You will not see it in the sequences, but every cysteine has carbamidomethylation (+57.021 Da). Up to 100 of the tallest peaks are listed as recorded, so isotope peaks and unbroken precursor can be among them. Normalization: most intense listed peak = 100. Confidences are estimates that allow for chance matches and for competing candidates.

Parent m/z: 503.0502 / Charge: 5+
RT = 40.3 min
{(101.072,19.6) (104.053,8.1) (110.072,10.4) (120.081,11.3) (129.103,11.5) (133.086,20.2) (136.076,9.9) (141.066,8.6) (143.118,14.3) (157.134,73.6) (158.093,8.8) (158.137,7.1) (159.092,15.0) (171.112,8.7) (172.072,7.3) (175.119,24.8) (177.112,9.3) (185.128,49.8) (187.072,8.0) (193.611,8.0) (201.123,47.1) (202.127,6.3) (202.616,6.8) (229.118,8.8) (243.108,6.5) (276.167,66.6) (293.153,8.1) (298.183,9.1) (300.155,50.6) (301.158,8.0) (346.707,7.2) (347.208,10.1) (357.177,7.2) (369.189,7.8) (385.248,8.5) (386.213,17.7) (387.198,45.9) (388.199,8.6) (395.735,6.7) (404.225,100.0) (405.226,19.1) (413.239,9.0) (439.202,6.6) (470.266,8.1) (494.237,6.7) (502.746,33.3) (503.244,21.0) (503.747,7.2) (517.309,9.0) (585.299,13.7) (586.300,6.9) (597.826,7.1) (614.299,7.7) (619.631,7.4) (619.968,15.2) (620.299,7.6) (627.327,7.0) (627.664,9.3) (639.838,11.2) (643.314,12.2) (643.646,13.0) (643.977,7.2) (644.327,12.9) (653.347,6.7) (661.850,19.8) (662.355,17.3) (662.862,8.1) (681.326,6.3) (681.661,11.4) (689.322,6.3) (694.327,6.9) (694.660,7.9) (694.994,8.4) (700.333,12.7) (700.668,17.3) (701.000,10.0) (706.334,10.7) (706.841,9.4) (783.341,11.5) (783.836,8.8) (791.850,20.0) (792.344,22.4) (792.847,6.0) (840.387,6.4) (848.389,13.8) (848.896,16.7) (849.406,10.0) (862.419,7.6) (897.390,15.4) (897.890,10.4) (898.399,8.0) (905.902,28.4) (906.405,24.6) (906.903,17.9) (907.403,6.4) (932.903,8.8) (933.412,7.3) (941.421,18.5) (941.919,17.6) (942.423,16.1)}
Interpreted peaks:
y1	175.119
y2	276.167
y3	404.225
y3++	202.616
y4	517.309
y7	862.419
y14+++	619.631
y15+++	643.314
y16+++	681.326
y17+++	700.333
b2	185.128
b3	300.155
b4	413.239
b5	470.266
y1-NH3	158.093
y3-H2O	386.213
y3-NH3	387.198
y3-H2O++	193.611
a2	157.134
int(LG-CO)	143.118
int(LG)	171.112
int(GN)	172.072
int(AD)	187.072
int(DL-CO)	201.123
int(DL)	229.118
int(GNA)	243.108
int(DIQ)	357.177
imm Q	101.072
imm H	110.072
imm F	120.081
imm W	159.092
a2 13C	158.137
int(DL-CO) 13C	202.127
b3 13C	301.158
y3-NH3 13C	388.199
y3 13C	405.226
y14+++ 13C	619.968
y14+++ 13C2	620.299
y15+++ 13C	643.646
y15+++ 13C2	643.977
y16+++ 13C	681.661
y17+++ 13C	700.668
y17+++ 13C2	701.000
Call: IADLGNACWVHKHFTEDIQTR (almost certain)
Chemical formula: C110H167N33O33S | Calculated monoisotopic mass: 2510.2125 Da | Share of listed intensity explained: 55% | Neutral mass: 2510.215 Da | Residues the ladder does not order: I1-A2, C8-F14, T15-D17

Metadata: The sample originates from Homo sapiens. Sample details: strain: HEK293T; medium: DMEM with 10% fetal calf serum and 2 mM glutamine; method: Q Exactive, HCD, label-free. The enzyme used for digestion was trypsin. Ions fragmented via HCD.